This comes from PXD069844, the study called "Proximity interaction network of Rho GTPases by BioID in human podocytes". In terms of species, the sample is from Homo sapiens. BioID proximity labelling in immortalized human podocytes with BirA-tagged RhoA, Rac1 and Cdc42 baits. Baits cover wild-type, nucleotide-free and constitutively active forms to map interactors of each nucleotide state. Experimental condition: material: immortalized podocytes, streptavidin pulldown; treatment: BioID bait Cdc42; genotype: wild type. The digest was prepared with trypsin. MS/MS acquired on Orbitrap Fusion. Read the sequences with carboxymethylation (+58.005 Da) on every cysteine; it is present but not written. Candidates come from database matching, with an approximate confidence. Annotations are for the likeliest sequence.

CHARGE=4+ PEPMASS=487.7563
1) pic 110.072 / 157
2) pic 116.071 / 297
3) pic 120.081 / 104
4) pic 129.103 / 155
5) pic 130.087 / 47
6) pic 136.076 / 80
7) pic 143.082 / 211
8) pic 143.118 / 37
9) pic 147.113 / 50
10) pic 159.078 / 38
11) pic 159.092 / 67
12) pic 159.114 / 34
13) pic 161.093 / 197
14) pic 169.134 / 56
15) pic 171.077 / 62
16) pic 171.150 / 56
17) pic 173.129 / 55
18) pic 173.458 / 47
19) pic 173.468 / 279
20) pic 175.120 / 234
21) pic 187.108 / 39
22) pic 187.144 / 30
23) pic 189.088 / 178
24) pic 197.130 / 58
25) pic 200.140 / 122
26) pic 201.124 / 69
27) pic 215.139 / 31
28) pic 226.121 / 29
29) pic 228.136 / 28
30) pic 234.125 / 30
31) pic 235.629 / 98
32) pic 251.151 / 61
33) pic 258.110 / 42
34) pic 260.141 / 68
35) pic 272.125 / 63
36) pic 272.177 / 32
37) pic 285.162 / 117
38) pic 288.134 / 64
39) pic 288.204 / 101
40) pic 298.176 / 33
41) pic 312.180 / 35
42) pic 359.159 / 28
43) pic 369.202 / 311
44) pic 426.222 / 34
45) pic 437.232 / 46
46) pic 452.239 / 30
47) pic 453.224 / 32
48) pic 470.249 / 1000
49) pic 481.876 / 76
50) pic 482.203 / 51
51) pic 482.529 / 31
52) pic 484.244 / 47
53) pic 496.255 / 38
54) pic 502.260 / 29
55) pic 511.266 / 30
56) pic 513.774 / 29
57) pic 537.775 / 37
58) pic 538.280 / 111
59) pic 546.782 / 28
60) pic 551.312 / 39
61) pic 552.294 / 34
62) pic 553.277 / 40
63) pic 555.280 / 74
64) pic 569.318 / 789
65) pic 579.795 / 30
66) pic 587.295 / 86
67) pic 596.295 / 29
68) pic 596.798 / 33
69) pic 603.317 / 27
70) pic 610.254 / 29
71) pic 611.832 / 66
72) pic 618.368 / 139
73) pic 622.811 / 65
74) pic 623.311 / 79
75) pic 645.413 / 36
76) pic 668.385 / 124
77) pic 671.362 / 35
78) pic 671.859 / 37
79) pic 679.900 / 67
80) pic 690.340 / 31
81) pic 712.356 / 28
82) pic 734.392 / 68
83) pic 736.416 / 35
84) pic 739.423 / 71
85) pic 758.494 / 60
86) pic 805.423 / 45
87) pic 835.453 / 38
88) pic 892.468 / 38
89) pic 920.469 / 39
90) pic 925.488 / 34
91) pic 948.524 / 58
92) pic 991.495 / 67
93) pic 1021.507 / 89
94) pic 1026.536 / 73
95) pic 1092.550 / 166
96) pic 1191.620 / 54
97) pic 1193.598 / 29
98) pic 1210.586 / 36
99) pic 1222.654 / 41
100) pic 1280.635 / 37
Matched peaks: imm. H at 110.072, internal TG at 159.078, imm. W at 159.092, a2+ at 161.093, internal PV-CO at 169.134, b2-H2O+ at 171.077, internal VT-CO at 173.129, y1+ at 175.120, b2+ at 189.088, internal PV at 197.130, internal VT at 201.124, y4++ at 235.629, internal LH at 251.151, internal GEA at 258.110, internal TW-CO at 260.141, b3-H2O+ at 272.125, y5++ at 285.162, internal TW at 288.134, internal PVT at 298.176, y2+ at 312.180, internal TGEA at 359.159, y3+ at 369.202, y8-NH3++ at 426.222, internal WLH at 437.232, y4-H2O+ at 452.239, y4-NH3+ at 453.224, y4+ at 470.249, internal PVTGE at 484.244, y10++ at 513.774, internal TWLH at 538.280, y5-H2O+ at 551.312, y5-NH3+ at 552.294, internal PVTGEA at 555.280, y5+ at 569.318, b11-H2O++ at 596.295, b11-H2O++ M+1 at 596.798, y12-NH3++ at 603.317, y12++ at 611.832, y6+ at 668.385, y13-H2O++ at 671.362, y13-H2O++ M+1 at 671.859, y7+ at 739.423, y9+ at 925.488, y10+ at 1026.536, y12+ at 1222.654, b12+ at 1280.635
Proposed sequence: STTWLHPVTGEAVVTGHR - 99%
Monoisotopic mass: 1946.9963 Da; Error: -0.1 ppm; Matched intensity: 58%; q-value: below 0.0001; Protein match: Pleckstrin homology domain-containing family A member 5 (PLEKHA5, Q9HAU0)